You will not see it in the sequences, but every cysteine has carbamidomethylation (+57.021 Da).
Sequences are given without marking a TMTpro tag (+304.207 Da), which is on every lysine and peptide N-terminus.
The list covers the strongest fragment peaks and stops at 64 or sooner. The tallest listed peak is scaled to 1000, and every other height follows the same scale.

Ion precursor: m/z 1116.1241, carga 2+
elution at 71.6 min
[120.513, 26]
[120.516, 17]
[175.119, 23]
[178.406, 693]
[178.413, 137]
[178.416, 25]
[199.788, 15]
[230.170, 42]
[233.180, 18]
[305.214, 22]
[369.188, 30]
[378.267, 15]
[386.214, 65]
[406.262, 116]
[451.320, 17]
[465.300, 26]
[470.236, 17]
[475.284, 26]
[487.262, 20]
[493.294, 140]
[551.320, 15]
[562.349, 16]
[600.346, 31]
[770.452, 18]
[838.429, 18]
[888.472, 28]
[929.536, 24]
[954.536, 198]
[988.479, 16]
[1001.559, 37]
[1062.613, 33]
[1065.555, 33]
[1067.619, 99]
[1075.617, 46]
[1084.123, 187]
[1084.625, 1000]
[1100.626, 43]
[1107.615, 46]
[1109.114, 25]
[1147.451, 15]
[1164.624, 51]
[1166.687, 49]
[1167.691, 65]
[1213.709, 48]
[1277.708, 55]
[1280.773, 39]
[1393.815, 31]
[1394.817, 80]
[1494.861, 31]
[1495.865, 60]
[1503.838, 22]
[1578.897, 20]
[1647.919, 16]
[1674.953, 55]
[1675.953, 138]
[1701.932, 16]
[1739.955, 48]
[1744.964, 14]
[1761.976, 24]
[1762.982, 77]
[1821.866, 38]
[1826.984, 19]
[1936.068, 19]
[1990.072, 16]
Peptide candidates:
1. TSPM(+15.99)TNLVLPSAVLTPNR (99%)
Modified residues: oxidation on M4; Precursor error: +0.9 ppm; Intensity explained: 37%; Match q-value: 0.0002; Observed mass: 2230.234 Da; Order not fixed by the main ion series: P3-M4, N6-L7, P10-S11, A12-V13, P16-N17
Fragment assignments:
- y1, 175.119
- tag ion, 305.214
- y3-NH3, 369.188
- a1, 378.267
- y3, 386.214
- b1, 406.262
- a2, 465.300
- y4-NH3, 470.236
- b2-H2O, 475.284
- y4, 487.262
- b2, 493.294
- a3, 562.349
- y5, 600.346
- y7, 770.452
- b5, 838.429
- b6-CH4SO, 888.472
- y9, 954.536
- b7-CH4SO, 1001.559
- b7, 1065.555
- y10, 1067.619
- parent-CH4SO++, 1084.123
- b8-CH4SO, 1100.626
- parent-NH3++, 1107.615
- b8, 1164.624
- y11, 1166.687
- y11 isotope, 1167.691
- b9-CH4SO, 1213.709
- b9, 1277.708
- y13, 1393.815
- y14, 1494.861
- y16-CH4SO, 1674.953
- y17-CH4SO, 1761.976

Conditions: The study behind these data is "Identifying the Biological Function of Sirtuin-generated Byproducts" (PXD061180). Sampled organism(s): Homo sapiens. Peptides were generated by digestion with trypsin. Fragment spectra were generated by HCD and measured on Orbitrap Fusion Lumos.